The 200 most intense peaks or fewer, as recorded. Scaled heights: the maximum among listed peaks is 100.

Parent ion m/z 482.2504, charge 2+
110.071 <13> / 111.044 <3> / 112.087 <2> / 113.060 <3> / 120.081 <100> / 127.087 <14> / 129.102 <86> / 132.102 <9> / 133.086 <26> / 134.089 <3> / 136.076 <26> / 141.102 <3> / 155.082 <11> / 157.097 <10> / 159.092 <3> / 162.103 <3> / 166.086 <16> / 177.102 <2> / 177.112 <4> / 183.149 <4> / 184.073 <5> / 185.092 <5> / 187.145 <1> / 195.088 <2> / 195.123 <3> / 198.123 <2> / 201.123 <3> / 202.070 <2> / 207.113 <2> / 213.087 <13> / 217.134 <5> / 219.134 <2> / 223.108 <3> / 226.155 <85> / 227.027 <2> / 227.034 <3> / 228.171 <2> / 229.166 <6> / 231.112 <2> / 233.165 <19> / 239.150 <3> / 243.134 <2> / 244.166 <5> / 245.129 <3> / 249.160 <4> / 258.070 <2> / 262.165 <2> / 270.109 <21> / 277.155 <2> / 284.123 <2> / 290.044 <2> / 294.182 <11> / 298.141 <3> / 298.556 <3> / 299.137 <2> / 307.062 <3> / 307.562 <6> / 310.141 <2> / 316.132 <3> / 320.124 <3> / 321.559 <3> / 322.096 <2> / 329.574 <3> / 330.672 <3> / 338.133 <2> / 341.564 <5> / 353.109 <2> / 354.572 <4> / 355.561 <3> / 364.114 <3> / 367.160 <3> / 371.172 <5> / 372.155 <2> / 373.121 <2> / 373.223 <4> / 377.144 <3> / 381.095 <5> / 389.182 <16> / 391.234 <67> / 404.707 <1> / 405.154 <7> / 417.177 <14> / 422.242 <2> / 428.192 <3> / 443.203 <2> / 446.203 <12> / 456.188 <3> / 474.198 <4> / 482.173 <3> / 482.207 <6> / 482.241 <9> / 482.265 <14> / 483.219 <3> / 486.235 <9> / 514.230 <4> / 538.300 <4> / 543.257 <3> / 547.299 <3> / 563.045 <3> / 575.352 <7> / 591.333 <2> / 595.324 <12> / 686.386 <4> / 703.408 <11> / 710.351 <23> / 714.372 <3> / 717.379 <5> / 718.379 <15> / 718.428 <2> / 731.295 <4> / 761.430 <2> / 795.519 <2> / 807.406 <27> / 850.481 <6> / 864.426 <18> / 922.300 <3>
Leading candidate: VGPDGFPKF
Conf.: almost certain, 99%
Modified residues: none
Calculated monoisotopic mass: 962.4862 Da
Error: +0.1 ppm
Share of listed intensity explained: 57%
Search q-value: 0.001
From protein: Mucin-5B (MUC5B, Q9HC84)
Taxon: Homo sapiens
Residues the ladder does not order: none
Assignments:
immonium F 120.081
a2 129.102
a3 226.155
y3 391.234
y7 807.406
y6 710.351
int(GPD) 270.109
y8 864.426
y1 166.086
int(GP-28) 127.087
int(PDGF) 417.177
int(PD) 213.087
y5 595.324
y2 294.182
int(GP) 155.082
b2 157.097
int(PD-28) 185.092
int(FP-28) 217.134
y4 538.300
int(PDGFP) 514.230
y3-18 373.223
int(FP) 245.129
int(DGF) 320.124
y2-17 277.155

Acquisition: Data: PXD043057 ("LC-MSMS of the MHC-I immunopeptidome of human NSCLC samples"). organism=Homo sapiens. Experimental condition: material: lung tumor tissue; clinical group: non-small cell lung carcinoma; extract: MHC class I immunoprecipitation (W6/32), eluted peptides. No protease step here; the peptides were measured undigested. Analysis was carried out on orbitrap.